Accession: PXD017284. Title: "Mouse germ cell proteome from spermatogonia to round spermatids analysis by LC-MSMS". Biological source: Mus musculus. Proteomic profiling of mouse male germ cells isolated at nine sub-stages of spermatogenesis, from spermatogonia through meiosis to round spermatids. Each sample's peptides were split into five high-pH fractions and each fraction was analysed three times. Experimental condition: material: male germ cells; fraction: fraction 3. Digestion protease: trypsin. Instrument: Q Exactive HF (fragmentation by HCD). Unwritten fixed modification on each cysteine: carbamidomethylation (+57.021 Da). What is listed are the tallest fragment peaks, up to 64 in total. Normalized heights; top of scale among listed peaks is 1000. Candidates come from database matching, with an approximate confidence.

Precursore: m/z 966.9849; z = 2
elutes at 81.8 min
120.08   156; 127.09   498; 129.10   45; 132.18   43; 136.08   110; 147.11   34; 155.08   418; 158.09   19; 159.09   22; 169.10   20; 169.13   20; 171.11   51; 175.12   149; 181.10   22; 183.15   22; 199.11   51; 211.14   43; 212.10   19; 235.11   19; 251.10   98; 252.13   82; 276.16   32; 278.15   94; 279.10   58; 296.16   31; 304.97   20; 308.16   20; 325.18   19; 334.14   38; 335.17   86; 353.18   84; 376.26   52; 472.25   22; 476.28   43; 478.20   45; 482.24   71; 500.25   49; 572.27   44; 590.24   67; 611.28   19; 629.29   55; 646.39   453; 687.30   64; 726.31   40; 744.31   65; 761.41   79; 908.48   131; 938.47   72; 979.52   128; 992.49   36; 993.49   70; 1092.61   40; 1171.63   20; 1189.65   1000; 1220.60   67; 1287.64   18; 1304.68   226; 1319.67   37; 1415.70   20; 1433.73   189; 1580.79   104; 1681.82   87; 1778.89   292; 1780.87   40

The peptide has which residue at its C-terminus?
Arginine, R.

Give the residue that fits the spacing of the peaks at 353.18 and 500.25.
gap=147.07; residue=phenylalanine (F); residue mass=147.07

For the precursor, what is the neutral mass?
Take the m/z, subtract 1.00728, multiply what remains by 2, and you get 1931.955 Da.

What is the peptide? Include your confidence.
GPPTFEDPLAFDGLSLTR
Assignment confidence: secure
Other candidates: nothing close

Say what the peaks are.
175.12 is y1, 276.16 is y2, 476.28 is y4, 646.39 is y6, 761.41 is y7, 908.48 is y8, 979.52 is y9, 1092.61 is y10, 1189.65 is y11, 1304.68 is y12, 1433.73 is y13, 1580.79 is y14, 1681.82 is y15, 1778.89 is y16, 938.47 is y17 2+, 155.08 is b2, 252.13 is b3, 353.18 is b4, 500.25 is b5, 629.29 is b6, 744.31 is b7, 158.09 is y1-NH3, 1171.63 is y11-H2O, 1287.64 is y12-NH3, 1415.70 is y13-H2O, 335.17 is b4-H2O, 482.24 is b5-H2O, 611.28 is b6-H2O, 726.31 is b7-H2O, 127.09 is a2, 325.18 is a4, 472.25 is a5, 171.11 is int(GL), 181.10 is int(PT-H2O), 183.15 is int(PL-CO), 199.11 is int(PT), 211.14 is int(PL), 278.15 is int(PPT-H2O), 296.16 is int(PPT), 334.14 is int(AFD), 572.27 is int(PPTFE), 590.24 is int(PTFED), 687.30 is int(PPTFED), 120.08 is immonium F

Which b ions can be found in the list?
b2, b3, b4, b5, b6 and b7.

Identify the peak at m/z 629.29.
The peak at m/z 629.29 comes from b6, that is, the first 6 residues (GPPTFE), charge 1+.